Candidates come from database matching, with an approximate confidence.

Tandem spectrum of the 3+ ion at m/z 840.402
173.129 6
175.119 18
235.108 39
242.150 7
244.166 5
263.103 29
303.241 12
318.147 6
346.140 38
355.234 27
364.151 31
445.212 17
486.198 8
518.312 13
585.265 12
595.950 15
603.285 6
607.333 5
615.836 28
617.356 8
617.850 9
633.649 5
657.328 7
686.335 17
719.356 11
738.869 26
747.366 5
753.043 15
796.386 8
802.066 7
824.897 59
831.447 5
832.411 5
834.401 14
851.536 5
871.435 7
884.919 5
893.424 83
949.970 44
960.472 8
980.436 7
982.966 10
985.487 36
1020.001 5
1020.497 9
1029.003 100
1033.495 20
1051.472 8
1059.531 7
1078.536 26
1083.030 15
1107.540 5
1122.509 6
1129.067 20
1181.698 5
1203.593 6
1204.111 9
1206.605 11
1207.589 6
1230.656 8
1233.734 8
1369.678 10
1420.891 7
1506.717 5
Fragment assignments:
- y1 +R, 175.119
- y4 +VIM, 518.312
- y9, 1230.656
- y9²⁺, 615.836
- y11²⁺ +MD, 738.869
- y12²⁺ +D, 796.386
- y13²⁺ +G, 824.897
- y14²⁺ +H, 893.424
- y15²⁺ +L, 949.970
- y16²⁺ +A, 985.487
- y17²⁺ +S, 1029.003
- y18²⁺ +V, 1078.536
- y18³⁺, 719.356
- y19²⁺ +T, 1129.067
- y19³⁺, 753.043
- y20³⁺ +F, 802.066
- b2 +DF, 263.103
- b3 +T, 364.151
- b8, 871.435
- b19²⁺, 1107.540
- y14-NH3²⁺, 884.919
- y17-H2O²⁺, 1020.001
- y17-NH3²⁺, 1020.497
- b3-H2O, 346.140
- b4-H2O, 445.212
- b6-H2O, 603.285
- a2, 235.108
- precursor-H2O³⁺, 834.401
First choice: DFTVSALHGDMDQK(prop)ERDVIMR
Est. probability: 0.90
Elemental formula: C106H171N31O36S2
Calculated monoisotopic mass: 2518.1944 Da
Share of listed intensity explained: 69%
Source protein: Eukaryotic initiation factor 4A-II (EIF4A2, Q14240)
Organism: Homo sapiens
Neutral mass: 2518.184 Da
Residues the ladder does not order: M11-D12, Q13-D17, V18-I19

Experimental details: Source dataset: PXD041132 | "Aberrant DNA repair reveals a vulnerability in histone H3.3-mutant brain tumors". The biological material was derived from Homo sapiens. Sample details: strain: U2OS; material: cells (histone gel bands from total extract). Protease: trypsin. Mass spectrometer Q Exactive HF, fragmentation HCD.